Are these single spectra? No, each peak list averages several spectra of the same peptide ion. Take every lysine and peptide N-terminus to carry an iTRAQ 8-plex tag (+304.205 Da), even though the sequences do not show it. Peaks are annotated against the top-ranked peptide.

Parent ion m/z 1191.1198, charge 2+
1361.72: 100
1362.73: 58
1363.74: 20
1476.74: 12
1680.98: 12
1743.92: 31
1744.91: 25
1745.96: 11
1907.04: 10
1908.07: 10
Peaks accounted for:
y12 1361.72
y12 13C 1362.73
y13 1476.74
y16 1743.92
y16 13C 1744.91
y17 1907.04
y17 13C 1908.07
Rank 1: GIYPAVDPLDSTSTM[Oxidation]LQPR - 60%

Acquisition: Species of origin: Arabidopsis thaliana. Fragmented using CID. Fragments were measured at unit resolution, so match them within 0.5 m/z.